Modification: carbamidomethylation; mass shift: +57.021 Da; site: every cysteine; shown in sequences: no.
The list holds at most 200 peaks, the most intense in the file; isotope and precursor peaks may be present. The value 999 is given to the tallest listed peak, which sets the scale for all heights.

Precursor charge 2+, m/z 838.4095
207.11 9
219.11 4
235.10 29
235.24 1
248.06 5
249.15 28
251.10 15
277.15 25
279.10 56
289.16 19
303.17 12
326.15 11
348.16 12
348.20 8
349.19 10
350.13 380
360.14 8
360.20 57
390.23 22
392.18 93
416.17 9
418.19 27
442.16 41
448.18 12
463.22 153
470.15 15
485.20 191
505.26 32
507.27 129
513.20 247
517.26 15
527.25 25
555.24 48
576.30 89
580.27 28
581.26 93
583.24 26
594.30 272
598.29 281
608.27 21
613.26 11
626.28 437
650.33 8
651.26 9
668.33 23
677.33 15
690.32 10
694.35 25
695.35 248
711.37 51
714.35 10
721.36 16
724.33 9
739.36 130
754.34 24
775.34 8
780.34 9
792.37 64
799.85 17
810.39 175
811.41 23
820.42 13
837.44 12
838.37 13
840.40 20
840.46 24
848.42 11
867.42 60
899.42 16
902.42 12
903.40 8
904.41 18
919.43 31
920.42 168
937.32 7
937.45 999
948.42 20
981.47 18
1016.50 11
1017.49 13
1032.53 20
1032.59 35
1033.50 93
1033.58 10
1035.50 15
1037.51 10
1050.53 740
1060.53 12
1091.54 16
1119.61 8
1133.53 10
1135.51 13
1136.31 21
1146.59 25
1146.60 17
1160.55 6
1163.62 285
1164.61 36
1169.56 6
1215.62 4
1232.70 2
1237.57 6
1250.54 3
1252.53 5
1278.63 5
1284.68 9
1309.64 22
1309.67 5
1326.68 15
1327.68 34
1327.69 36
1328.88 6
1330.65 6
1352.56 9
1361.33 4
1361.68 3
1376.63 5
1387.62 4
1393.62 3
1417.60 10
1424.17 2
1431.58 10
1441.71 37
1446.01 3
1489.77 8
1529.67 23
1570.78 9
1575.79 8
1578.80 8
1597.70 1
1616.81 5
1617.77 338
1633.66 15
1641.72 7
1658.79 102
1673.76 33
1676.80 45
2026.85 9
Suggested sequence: AYDYLIQNTSFANR 99%
Precursor error: +2.5 ppm; Intensity explained: 71%; Source protein: Tripeptidyl-peptidase 2 (Tpp2, Q64514); Protein's organism: Mus musculus; Order not shown by the fragments: A1-Y2, N13-R14
Labelled peaks: 207.11: a2, 219.11: int FA, 235.10: b2, 277.15: int YL, 279.10: int YD, 289.16: y2, 350.13: b3, 360.20: y3, 392.18: int DYL, 442.16: int YDY, 485.20: a4, 507.27: y4, 513.20: b4, 517.26: y9-NH3^2, 555.24: int YDYL, 594.30: y5, 598.29: a5, 608.27: b5-H2O, 626.28: b5, 677.33: y6-H2O, 695.35: y6, 711.37: a6, 721.36: y12^2, 739.36: b6, 792.37: y7-NH3, 867.42: b7, 919.43: y8-H2O, 920.42: y8-NH3, 937.45: y8, 981.47: b8, 1033.50: y9-NH3, 1050.53: y9, 1146.59: y10-NH3, 1163.62: y10, 1164.61: y10 iso1, 1309.64: y11-NH3, 1326.68: y11, 1441.71: y12

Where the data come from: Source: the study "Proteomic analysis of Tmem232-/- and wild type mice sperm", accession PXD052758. Sampled organism(s): Mus musculus. Protein digestion was performed with trypsin. Instrument: timsTOF Pro. Processing: isotope clusters collapsed and converted to charge 1; other peaks left as measured.